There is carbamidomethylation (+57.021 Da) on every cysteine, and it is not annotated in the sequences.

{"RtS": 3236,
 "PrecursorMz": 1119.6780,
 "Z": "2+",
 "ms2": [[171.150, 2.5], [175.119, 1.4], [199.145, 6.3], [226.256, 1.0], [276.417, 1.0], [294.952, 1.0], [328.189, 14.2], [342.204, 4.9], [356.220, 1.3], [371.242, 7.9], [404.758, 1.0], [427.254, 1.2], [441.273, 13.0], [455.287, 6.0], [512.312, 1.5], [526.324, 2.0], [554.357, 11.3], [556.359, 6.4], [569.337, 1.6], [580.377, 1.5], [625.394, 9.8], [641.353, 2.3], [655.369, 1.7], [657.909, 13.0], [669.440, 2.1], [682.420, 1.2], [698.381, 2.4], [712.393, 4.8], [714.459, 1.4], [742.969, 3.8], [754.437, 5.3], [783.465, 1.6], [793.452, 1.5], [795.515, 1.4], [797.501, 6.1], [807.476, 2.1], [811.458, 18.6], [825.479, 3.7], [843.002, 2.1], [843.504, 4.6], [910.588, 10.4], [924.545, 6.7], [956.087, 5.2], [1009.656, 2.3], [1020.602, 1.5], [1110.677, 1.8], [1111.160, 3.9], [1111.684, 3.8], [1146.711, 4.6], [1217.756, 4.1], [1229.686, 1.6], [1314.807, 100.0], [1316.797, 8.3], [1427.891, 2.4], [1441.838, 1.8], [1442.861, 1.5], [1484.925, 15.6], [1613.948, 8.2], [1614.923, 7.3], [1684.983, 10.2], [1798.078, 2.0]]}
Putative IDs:
1. VVELLAEGIPAHVIQLGKPVR (0.99)
Mods: none; Elemental formula: C103H176N28O27; Calculated monoisotopic mass: 2237.3260 Da; Share of listed intensity explained: 86%; Protein match: Spermine oxidase (SMOX, Q9NWM0); Position in protein: 242-262; Order not shown by the fragments: G17-K18, P19-V20
Fragment matches:
m/z 175.119: y1
m/z 371.242: y3
m/z 556.359: y5
m/z 669.440: y6
m/z 797.501: y7
m/z 910.588: y8
m/z 1009.656: y9
m/z 1146.711: y10
m/z 1217.756: y11
m/z 1314.807: y12
m/z 657.909: y12^2
m/z 1427.891: y13
m/z 714.459: y13^2
m/z 1484.925: y14
m/z 742.969: y14^2
m/z 1613.948: y15
m/z 807.476: y15^2
m/z 1684.983: y16
m/z 843.002: y16^2
m/z 1798.078: y17
m/z 956.087: y18^2
m/z 1020.602: y19^2
m/z 199.145: b2
m/z 328.189: b3
m/z 441.273: b4
m/z 554.357: b5
m/z 625.394: b6
m/z 754.437: b7
m/z 811.458: b8
m/z 924.545: b9
m/z 1229.686: b12
m/z 1441.838: b14
m/z 793.452: b8-H2O
m/z 171.150: a2
m/z 783.465: a8
m/z 1110.677: precursor-H2O^2
m/z 1111.160: precursor-NH3^2
m/z 342.204: int(VEL)
m/z 356.220: int(ELL)
m/z 427.254: int(ELLA)
m/z 455.287: int(VELL)

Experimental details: The sample originates from Homo sapiens. Proteolysis: trypsin. Fragmentation was done with HCD.